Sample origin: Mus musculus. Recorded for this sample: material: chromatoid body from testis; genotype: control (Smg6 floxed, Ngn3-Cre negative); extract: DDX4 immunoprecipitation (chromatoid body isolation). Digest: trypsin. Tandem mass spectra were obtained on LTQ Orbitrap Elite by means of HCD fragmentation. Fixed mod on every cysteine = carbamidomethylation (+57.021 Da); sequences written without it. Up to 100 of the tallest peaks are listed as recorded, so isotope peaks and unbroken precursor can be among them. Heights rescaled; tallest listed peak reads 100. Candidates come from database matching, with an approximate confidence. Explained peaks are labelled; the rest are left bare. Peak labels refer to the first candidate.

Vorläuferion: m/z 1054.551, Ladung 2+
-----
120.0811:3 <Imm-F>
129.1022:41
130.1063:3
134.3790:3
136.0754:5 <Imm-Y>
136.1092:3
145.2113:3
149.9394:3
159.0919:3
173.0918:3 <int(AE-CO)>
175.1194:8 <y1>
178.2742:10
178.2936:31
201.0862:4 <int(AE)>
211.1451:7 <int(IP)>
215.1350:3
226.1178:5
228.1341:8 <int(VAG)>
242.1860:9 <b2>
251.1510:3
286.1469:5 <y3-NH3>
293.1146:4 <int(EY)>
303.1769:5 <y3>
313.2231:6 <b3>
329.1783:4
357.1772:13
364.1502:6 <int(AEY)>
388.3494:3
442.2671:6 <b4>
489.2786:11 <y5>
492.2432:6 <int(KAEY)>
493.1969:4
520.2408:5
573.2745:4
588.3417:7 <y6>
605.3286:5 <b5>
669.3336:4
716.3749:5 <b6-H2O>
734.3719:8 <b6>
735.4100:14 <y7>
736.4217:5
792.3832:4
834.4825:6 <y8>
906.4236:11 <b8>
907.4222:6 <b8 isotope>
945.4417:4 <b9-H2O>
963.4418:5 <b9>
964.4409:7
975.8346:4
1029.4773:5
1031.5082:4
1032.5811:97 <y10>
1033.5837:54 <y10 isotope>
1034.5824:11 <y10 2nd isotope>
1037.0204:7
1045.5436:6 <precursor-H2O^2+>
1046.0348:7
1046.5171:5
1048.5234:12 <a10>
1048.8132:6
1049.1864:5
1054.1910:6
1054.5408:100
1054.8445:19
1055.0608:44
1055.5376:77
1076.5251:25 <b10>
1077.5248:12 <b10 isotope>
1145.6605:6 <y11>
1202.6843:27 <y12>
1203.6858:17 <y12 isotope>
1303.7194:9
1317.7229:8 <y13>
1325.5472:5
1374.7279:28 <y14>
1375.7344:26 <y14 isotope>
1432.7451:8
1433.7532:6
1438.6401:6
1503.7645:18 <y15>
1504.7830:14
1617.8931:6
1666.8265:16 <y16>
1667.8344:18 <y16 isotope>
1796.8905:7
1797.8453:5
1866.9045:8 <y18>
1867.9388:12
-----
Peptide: IKAEYEGDGIPTVFVSVAGR - 99%
PTMs: none
Calculated mass: 2107.0950 Da
Bonds covered: 15 of 19
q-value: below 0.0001
From protein: Bifunctional phosphoribosylaminoimidazole carboxylase/phosphoribosylaminoimidazole succinocarboxamide synthetase (Paics, Q9DCL9)
Location: 312-331
Stretches of unproven order: I1-K2, P11-T12, S16-V17, A18-G19